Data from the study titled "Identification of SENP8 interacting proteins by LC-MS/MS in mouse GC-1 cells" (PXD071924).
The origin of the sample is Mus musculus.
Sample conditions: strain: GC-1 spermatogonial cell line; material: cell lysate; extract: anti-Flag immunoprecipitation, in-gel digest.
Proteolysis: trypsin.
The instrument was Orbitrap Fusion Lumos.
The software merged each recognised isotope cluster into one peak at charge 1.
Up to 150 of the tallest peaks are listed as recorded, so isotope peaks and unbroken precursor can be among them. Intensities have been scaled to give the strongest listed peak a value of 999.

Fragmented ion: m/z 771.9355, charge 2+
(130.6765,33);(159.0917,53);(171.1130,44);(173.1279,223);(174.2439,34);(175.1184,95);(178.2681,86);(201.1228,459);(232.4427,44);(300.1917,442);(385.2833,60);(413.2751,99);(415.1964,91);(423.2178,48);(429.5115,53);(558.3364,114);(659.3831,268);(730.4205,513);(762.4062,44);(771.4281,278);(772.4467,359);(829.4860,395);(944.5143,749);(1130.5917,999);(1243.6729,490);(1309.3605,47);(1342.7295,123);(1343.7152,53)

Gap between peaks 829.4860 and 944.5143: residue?
A gap of 115.0283 fits aspartate (D), residue mass 115.0269.

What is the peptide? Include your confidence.
TVVLWDVATGQVVR (firm)

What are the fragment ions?
175.1184 y1+; 558.3364 y5+; 659.3831 y6+; 730.4205 y7+; 829.4860 y8+; 944.5143 y9+; 1130.5917 y10+; 1243.6729 y11+; 201.1228 b2+; 300.1917 b3+; 413.2751 b4+; 173.1279 a2+; 385.2833 a4+; 171.1130 int VA; 415.1964 int LWD; 159.0917 imm(W)

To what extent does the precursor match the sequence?
The computed m/z is 771.9356; the error is therefore -0.1 ppm.